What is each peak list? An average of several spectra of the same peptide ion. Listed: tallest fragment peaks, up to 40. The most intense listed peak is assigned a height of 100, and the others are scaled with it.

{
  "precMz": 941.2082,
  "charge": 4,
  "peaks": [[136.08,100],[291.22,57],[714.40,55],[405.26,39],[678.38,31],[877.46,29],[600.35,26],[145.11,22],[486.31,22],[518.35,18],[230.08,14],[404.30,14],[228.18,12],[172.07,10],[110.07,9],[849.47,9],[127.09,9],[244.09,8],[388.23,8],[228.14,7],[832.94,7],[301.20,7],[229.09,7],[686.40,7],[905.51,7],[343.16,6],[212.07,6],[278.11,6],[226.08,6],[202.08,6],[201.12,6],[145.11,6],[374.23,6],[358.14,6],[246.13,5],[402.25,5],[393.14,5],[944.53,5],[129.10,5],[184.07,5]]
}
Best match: [iTRAQ4plex]-IDINNYYNDQNMNDLIK[iTRAQ4plex]EENDNIC[Carbamidomethyl]LNK[iTRAQ4plex]
Assignment confidence: 0.90
Other candidates: n/a
Chemical formula: C151[13C]9H253N42[15N]3O55S2
Calculated monoisotopic mass: 3760.8038 Da
Share of listed intensity explained: 82%
Bonds covered: 10 of 26
Order not shown by the fragments: I1-I3, Y7-I16, K17-D21, N22-I23
Labelled peaks: 136.08 is imm. Y, 145.11 is intact tag, 202.08 is ND-CO internal, 228.14 is IN internal, 229.09 is NN internal, 230.08 is ND internal, 244.09 is DQ internal, 278.11 is NY internal, 291.22 is y1, 343.16 is DIN internal, 358.14 is NDQ internal, 388.23 is y2-NH3, 393.14 is YND internal, 402.25 is K[iTRAQ4plex]E internal, 405.26 is y2, 486.31 is b3, 518.35 is y3, 600.35 is b4, 678.38 is y4, 686.40 is a5, 714.40 is b5, 832.94 is y11++, 849.47 is a6, 877.46 is b6, 905.51 is y6

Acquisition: Origin (species): Plasmodium falciparum. Note that fragmentation was by HCD.